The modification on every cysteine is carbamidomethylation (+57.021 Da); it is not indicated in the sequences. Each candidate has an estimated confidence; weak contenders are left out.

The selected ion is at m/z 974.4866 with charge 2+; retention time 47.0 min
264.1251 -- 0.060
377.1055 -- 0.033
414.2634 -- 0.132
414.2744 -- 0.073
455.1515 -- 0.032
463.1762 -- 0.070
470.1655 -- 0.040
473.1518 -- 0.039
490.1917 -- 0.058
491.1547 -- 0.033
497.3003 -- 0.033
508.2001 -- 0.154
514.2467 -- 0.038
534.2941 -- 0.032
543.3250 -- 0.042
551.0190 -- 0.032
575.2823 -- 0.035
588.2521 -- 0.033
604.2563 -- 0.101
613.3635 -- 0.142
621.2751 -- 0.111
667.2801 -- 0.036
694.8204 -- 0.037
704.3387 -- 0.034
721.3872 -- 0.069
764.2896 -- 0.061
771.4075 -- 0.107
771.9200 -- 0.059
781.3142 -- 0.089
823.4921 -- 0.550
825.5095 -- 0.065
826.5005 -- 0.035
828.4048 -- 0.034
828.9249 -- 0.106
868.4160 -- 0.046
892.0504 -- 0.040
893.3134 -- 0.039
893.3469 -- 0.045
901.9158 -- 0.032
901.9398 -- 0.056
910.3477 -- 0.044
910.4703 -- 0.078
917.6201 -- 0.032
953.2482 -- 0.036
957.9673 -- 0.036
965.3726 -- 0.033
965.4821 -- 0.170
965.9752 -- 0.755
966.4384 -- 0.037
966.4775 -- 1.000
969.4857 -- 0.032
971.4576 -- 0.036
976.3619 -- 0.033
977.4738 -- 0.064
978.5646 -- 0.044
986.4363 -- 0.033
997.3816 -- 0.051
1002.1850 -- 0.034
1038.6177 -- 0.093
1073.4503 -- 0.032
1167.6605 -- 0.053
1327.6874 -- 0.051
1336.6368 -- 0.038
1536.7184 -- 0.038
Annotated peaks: y4 = 414.2744 | y6 = 613.3635 | y8 = 823.4921 | y10 = 1038.6177 | y11 = 1167.6605 | y12 = 1327.6874 | y14++ = 771.4075 | y15++ = 828.9249 | y16++ = 910.4703 | b4 = 508.2001 | b5 = 621.2751 | b6 = 781.3142 | b7 = 910.3477 | b8 = 997.3816 | y16-NH3++ = 901.9398 | b4-H2O = 490.1917 | b5-NH3 = 604.2563 | b6-NH3 = 764.2896 | b7-NH3 = 893.3134 | b12-H2O++ = 694.8204 | precursor-H2O++ = 965.4821 | precursor-NH3++ = 965.9752 | CES internal = 377.1055 | precursor-NH3++ 13C = 966.4775
Assignment: QYDTLCESKPLAQGPLK, secure
Formula: C85H138N22O28S
Calculated monoisotopic mass: 1946.9772 Da
Error: -9.5 ppm
Cleavages seen: 11 of 16
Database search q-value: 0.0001
Measured neutral mass: 1946.959 Da

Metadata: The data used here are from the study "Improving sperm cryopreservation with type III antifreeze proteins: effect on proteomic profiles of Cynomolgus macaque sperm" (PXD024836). Sample details: organism: Macaca fascicularis; material: sperm. Digestion was done with trypsin. Recorded on timsTOF Pro.